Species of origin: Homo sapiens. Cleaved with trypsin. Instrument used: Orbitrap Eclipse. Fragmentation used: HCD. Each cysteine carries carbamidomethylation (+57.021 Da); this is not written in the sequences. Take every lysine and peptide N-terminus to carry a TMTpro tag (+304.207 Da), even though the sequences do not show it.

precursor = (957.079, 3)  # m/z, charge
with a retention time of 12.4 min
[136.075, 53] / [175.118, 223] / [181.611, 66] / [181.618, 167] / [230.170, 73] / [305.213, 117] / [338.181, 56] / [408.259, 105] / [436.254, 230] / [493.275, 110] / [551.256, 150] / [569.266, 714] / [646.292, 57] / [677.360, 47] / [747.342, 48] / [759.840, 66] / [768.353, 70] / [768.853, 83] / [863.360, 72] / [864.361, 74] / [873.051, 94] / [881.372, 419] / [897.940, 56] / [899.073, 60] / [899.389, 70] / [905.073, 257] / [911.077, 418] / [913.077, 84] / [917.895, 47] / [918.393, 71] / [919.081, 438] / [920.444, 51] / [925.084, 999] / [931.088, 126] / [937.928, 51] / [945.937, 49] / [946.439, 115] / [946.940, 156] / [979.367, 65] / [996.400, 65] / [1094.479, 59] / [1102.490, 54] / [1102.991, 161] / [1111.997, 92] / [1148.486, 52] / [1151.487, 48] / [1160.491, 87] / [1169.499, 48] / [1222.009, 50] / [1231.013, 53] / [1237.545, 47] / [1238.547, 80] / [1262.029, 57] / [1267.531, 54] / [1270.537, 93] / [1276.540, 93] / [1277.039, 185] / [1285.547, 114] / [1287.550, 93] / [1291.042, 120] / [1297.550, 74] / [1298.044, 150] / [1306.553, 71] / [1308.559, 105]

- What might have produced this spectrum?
  MGPSGGEGMEPERRDS[Phospho]QDGSSYR
Chance of being right: 0.85
Other possibilities: MGPSGGEGMEPERRDSQDGSS[Phospho]YR 0.10; MGPSGGEGMEPERRDSQDGS[Phospho]SYR 0.05

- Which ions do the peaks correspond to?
  136.075 is immonium Y; 175.118 is y(1); 305.213 is tag ion; 338.181 is y(2); 408.259 is a(1); 436.254 is b(1); 493.275 is b(2); 551.256 is y(5)-H2O; 569.266 is y(5); 677.360 is b(4); 920.444 is b(7); 945.937 is b(15)^2; 996.400 is y(9)-H3PO4; 1237.545 is b(10)

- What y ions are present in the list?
  y1, y2 and y5.

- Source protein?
  LIM and SH3 domain protein 1 (LASP1, Q14847), residues 131 to 153.

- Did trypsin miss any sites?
  2, C-terminal to R13 and R14.

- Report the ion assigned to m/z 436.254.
  The ion observed at m/z 436.254 is b(1). It represents the first residue (M), charge 1+.